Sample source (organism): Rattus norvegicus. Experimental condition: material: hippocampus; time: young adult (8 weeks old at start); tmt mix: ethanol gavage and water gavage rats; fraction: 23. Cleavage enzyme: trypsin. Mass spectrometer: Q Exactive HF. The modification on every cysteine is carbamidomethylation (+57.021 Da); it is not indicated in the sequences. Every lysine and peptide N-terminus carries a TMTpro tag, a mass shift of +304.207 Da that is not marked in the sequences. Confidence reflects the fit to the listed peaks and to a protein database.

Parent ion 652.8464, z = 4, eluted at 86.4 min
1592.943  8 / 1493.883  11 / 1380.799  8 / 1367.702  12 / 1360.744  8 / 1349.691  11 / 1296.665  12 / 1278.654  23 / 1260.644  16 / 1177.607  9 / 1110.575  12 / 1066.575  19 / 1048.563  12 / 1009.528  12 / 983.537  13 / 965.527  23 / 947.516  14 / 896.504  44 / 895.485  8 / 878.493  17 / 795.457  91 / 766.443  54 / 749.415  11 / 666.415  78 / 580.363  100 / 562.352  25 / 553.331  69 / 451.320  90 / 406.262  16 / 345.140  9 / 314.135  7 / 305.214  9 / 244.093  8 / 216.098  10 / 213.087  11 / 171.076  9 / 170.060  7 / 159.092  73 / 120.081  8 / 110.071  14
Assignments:
y1	451.32
y2	580.36
y3	766.44
y4	895.49
y5	1009.53
y6	1110.58
b1	406.26
b2	553.33
b3	666.42
b4	795.46
b5	896.50
b6	983.54
y2-H2O	562.35
y3-NH3	749.42
b5-H2O	878.49
b6-H2O	965.53
b7-H2O	1066.58
b9-H2O	1296.67
b10-H2O	1367.70
int TN	216.10
int NE	244.09
int TNE	345.14
F immonium	120.08
W immonium	159.09
tag ion	305.21
Proposed sequence: TFLETSTETALTNEWEK
P(correct): 99%
Elemental formula: C104[13C]14H184N22[15N]4O39
Theoretical neutral mass: 2607.3565 Da
Mass error: -0.0 ppm
Explained intensity: 83%
Backbone bonds with an ion: 12 of 16
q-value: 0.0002
Observed mass: 2607.356 Da
Order taken from the database: T7-L11